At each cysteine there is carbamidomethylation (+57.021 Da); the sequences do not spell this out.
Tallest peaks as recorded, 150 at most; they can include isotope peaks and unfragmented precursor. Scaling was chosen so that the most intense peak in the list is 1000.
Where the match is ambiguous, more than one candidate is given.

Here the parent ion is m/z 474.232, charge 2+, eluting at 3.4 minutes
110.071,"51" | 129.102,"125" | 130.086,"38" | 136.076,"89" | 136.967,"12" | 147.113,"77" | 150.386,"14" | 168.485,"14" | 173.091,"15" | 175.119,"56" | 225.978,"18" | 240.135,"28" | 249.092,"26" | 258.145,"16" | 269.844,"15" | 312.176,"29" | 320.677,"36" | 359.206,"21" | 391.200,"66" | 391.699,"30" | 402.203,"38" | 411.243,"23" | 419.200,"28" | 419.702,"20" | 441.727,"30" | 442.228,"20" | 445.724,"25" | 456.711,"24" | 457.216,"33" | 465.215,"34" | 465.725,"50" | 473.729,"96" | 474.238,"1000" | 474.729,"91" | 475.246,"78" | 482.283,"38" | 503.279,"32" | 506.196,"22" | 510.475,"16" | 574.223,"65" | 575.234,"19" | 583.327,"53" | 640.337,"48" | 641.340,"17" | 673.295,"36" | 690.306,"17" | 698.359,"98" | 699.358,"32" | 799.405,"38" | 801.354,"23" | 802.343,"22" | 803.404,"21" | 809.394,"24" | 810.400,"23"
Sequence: GSYHEVQK (99%)
Mods: none
Molecular formula: C41H62N12O14
Calculated mass: 946.4508 Da
Share of listed intensity explained: 26%
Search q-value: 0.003
Residues whose order the peaks leave open: none
Fragment matches: y1 at 147.113 | y4 at 503.279 | y5 at 640.337 | y5++ at 320.677 | y6 at 803.404 | y6++ at 402.203 | y7++ at 445.724 | b5 at 574.223 | b6 at 673.295 | b7 at 801.354 | y1-H2O at 129.102 | y1-NH3 at 130.086 | y2-NH3 at 258.145 | precursor-NH3++ at 465.725 | imm. H at 110.071 | imm. Y at 136.076 | y5 isotope at 641.340
Further peaks fit a co-eluting peptide: M(+15.99)TDTAVHR, 2+, precursor 473.72. Ions: y1 at 175.119 | b2 at 249.092 | y2 at 312.176 | y3 at 411.243 | y4 at 482.283 | y5 at 583.327 | y6 at 698.359 | y7 at 799.405

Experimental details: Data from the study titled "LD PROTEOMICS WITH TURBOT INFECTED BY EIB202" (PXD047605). The material is from Scophthalmus maximus. The sample: material: liver lipid droplets; time: 48 hours post-injection; treatment: PBS injection (control). Digestion of the proteins employed trypsin. Acquisition details: instrument Q Exactive HF, fragmentation HCD.